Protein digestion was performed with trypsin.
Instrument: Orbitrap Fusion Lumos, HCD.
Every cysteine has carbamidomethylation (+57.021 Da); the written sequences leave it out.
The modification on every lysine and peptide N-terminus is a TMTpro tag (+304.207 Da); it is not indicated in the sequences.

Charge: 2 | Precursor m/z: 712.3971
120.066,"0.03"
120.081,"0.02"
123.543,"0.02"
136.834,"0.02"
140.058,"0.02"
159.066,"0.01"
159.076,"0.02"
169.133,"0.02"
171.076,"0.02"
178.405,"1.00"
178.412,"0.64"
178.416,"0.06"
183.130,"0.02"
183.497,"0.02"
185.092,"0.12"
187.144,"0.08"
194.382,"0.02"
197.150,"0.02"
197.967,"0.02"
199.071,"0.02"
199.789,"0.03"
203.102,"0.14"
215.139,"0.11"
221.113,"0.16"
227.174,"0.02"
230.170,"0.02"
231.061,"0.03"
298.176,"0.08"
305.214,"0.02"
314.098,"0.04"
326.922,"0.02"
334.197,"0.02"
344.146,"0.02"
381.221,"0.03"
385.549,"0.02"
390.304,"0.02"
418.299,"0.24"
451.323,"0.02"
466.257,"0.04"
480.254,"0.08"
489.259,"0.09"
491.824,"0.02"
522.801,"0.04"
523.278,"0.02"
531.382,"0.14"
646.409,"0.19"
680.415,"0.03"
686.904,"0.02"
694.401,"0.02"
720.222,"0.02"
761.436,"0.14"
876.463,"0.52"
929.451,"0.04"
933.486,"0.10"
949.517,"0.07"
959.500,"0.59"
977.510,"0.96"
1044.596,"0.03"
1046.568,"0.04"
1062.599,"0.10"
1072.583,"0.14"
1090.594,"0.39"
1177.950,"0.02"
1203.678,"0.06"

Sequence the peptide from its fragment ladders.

For the precursor at m/z 712.3971 in charge state 2+, the neutral mass is 1422.780 Da.

y series (read from the C-terminus; start 19.018, water plus a proton):
y1 120.066: +101.048 = T
y2 221.113: +101.047 = T
y3 334.197: +113.084 = L/I
From the final y ion to the whole peptide (MH+): 1089.59 = a gap of unknown composition

b ions in order from the N-terminus, measured from a proton (1.007):
b1 418.299: +417.292 = L/I with the terminal +304.21
b2 531.382: +113.083 = L/I
b3 646.409: +115.027 = D
b4 761.436: +115.027 = D
b5 876.463: +115.027 = D
b6 977.510: +101.047 = T
b7 1090.594: +113.084 = L/I
b8 1203.678: +113.084 = L/I
MH+ - H2O - last b ion: 202.10 = possibly T + T

Match = ILDDDTIITT, mass (calc.) = 1422.778 Da. The masses do not tell L from I, so that choice is not read from the ladders.

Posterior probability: 99%
What each peak is: y1 (120.07), internal-TI-CO (187.14), y2-H2O (203.10), internal-TI (215.14), y2 (221.11), internal-II (227.17), internal-DD (231.06), intact tag (305.21), y3 (334.20), internal-LDD (344.15), a1 (390.30), b1 (418.30), b2 (531.38), b3 (646.41), b4 (761.44), b5 (876.46), a6 (949.52), b6-H2O (959.50), b6 (977.51), a7 (1062.60), b7-H2O (1072.58), b7 (1090.59), b8 (1203.68)